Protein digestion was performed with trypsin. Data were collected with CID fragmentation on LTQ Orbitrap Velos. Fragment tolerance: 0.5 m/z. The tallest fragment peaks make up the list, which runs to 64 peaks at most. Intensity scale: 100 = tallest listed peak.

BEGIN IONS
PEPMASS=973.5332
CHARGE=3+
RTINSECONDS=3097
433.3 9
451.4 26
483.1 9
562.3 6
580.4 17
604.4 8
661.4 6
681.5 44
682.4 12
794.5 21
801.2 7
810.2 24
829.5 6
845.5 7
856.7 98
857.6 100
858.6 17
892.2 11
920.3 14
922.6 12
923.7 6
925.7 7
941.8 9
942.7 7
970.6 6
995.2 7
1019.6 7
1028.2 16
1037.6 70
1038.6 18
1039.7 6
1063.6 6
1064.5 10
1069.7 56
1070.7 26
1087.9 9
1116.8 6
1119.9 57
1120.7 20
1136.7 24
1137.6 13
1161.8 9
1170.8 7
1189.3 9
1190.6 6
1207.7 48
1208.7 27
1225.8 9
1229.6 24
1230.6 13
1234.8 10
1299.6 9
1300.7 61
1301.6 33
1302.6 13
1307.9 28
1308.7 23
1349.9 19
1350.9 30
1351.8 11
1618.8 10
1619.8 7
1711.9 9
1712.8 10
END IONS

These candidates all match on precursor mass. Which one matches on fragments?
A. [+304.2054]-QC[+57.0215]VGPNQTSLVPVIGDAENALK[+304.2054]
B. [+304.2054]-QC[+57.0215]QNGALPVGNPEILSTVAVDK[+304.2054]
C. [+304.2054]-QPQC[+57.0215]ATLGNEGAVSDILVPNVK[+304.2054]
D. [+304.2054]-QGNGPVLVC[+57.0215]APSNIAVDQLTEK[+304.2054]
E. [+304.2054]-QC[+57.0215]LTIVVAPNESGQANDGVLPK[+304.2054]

The peptide is [+304.2054]-QGNGPVLVC[+57.0215]APSNIAVDQLTEK[+304.2054] (D). b and y ions matched: 5 for A, 4 for B, 2 for C, 21 for D and 7 for E.

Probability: 99%
Interpreted peaks: 433.3 = b1, 451.4 = y1, 562.3 = y2-H2O, 580.4 = y2, 604.4 = b3, 661.4 = b4, 681.5 = y3, 682.4 = y3 isotope, 794.5 = y4, 810.2 = y12 2+, 829.5 = a6, 845.5 = y13 2+, 856.7 = b14 2+, 857.6 = b6, 858.6 = b6 isotope, 892.2 = b15 2+, 922.6 = y5, 923.7 = y5 isotope, 925.7 = y14 2+, 941.8 = b16 2+, 970.6 = b7, 1019.6 = y6-H2O, 1037.6 = y6, 1038.6 = y6 isotope, 1069.7 = b8, 1070.7 = b8 isotope, 1119.9 = b19 2+, 1136.7 = y7, 1137.6 = y7 isotope, 1207.7 = y8, 1208.7 = y8 isotope, 1225.8 = b21-H2O 2+, 1229.6 = b9, 1230.6 = b9 isotope, 1234.8 = b21 2+ or y21-H2O 2+, 1300.7 = b10, 1301.6 = b10 isotope, 1618.8 = y12, 1619.8 = y12 isotope, 1711.9 = b14, 1712.8 = b14 isotope